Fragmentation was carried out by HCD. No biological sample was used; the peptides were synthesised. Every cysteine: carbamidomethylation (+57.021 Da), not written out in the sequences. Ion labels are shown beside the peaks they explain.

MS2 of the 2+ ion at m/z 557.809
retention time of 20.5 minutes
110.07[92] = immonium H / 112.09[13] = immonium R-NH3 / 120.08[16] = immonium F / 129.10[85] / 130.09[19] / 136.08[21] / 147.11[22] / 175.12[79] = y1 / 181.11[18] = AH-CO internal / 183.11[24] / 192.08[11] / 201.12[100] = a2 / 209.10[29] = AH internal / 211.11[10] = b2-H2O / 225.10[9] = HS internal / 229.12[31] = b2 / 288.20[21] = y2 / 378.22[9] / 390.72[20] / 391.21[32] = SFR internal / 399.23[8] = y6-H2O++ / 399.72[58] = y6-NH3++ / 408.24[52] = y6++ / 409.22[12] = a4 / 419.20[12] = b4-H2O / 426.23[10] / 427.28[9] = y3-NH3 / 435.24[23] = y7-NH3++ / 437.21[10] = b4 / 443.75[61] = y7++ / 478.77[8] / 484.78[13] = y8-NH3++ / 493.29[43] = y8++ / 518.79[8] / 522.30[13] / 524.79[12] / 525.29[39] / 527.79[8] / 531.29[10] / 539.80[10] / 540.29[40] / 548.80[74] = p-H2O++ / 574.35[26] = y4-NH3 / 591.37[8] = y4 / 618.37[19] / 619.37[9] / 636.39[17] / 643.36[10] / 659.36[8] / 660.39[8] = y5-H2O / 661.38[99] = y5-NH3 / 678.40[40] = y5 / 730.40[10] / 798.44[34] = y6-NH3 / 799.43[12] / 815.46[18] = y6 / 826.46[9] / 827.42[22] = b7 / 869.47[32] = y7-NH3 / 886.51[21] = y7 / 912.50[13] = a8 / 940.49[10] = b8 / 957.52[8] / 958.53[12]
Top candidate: EVAHSFRIR
P(correct): 99%
Modified residues: none
Elemental formula: C49H79N17O13
Theoretical neutral mass: 1113.6043 Da
Matched intensity: 71%
Cleavages seen: 7 of 8